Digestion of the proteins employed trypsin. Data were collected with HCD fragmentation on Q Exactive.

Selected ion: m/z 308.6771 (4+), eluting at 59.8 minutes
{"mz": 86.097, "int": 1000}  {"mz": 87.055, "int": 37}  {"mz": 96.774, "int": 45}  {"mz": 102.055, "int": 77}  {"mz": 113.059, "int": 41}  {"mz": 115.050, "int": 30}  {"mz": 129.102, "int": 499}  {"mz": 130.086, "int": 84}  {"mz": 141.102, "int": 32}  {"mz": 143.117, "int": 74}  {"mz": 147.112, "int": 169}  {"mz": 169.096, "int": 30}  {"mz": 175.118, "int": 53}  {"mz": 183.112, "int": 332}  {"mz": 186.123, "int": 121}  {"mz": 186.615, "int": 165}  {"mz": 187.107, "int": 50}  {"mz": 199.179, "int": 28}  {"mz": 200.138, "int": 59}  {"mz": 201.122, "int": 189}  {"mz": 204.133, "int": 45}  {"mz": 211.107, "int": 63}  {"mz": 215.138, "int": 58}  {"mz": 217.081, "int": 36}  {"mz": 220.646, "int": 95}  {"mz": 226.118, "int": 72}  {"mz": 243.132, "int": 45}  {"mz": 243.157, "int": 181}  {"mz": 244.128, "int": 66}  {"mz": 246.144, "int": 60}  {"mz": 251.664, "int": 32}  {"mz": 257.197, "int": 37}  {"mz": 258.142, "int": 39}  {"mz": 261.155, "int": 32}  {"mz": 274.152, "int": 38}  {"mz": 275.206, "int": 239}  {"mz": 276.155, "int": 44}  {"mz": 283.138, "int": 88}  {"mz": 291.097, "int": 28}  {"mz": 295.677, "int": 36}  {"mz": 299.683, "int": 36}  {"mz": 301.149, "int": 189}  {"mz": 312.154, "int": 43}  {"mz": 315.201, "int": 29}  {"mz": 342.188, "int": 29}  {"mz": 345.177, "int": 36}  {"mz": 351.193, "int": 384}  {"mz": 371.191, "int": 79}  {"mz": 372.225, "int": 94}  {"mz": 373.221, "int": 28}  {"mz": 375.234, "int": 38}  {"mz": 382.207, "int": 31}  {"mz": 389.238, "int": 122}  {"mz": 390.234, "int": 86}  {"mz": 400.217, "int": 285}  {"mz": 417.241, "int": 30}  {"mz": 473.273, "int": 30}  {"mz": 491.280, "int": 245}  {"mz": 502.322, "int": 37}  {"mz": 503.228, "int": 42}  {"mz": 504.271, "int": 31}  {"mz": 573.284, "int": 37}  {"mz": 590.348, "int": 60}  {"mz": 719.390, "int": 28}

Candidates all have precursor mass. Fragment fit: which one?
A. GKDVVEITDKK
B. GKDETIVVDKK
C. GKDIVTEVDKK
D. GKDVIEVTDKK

The answer is GKDVIEVTDKK, option D.

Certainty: 99%
Marked peaks: imm L/I at 86.10, imm E at 102.06, y1-H2O at 129.10, y1-NH3 at 130.09, y1 at 147.11, b2-NH3 at 169.10, int(VT-H2O) at 183.11, b2 at 186.12, y3-H2O++ at 186.62, y3-NH3++ at 187.11, int(VT) at 201.12, int(IE-CO) at 215.14, int(TD) at 217.08, int(IE) at 243.13, int(KD) at 244.13, y4++ at 246.14, y2-H2O at 257.20, y2 at 275.21, b3-H2O at 283.14, y5++ at 295.68, b3 at 301.15, int(TDK) at 345.18, y6-H2O++ at 351.19, y3-H2O at 372.23, b4-H2O at 382.21, y3 at 390.23, b4 at 400.22, y4-H2O at 473.27, y4 at 491.28, y5 at 590.35, y6 at 719.39